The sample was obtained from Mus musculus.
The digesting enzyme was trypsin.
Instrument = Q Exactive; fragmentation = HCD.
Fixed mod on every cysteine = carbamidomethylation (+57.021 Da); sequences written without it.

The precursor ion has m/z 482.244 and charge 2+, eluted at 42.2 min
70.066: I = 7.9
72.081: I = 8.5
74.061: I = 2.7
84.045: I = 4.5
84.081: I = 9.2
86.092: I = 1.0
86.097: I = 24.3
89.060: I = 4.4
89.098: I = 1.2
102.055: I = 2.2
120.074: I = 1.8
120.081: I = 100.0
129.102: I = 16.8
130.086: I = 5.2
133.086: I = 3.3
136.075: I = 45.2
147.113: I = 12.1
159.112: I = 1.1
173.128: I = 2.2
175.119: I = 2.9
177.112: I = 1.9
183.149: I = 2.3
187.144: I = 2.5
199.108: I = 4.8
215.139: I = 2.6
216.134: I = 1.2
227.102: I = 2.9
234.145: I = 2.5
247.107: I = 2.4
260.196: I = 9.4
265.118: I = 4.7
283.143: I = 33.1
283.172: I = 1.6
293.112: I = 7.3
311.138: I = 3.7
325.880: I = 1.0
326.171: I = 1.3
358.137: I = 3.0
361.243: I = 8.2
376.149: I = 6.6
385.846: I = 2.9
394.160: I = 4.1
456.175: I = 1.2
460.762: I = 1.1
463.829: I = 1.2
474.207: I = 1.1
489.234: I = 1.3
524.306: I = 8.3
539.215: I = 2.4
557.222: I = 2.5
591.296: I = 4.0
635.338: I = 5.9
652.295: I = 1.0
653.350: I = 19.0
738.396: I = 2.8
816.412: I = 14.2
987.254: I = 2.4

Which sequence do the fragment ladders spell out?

With a charge of 2+, the precursor at m/z 482.244 amounts to 962.473 Da as a neutral molecule.

y ladder (C-terminus first), start = water + proton (19.018):
y1 147.113: +128.095 = K
y2 260.196: +113.083 = L/I
y3 361.243: +101.047 = T
y4 524.306: +163.063 = Y
y5 653.350: +129.044 = E
y6 816.412: +163.062 = Y
The gap from the last y ion to the whole peptide (MH+) is 147.07, which corresponds to F

Calculated mass 962.475 Da; matched peptide FYEYTLK. Caveat: nothing in these steps tells L from I.

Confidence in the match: 0.99
What each peak is: 74.061 = imm T; 84.045 = imm E-H2O; 84.081 = imm K-NH3; 86.097 = imm L/I; 102.055 = imm E; 120.081 = imm F; 129.102 = y1-H2O+; 130.086 = y1-NH3+; 136.075 = imm Y; 147.113 = y1+; 187.144 = internal TL-CO; 215.139 = internal TL; 247.107 = internal YT-H2O; 260.196 = y2+; 265.118 = internal YT; 283.143 = a2+; 293.112 = internal YE; 311.138 = b2+; 361.243 = y3+; 376.149 = internal EYT-H2O; 394.160 = internal EYT; 456.175 = internal YEY; 524.306 = y4+; 557.222 = internal YEYT; 635.338 = y5-H2O+; 653.350 = y5+; 816.412 = y6+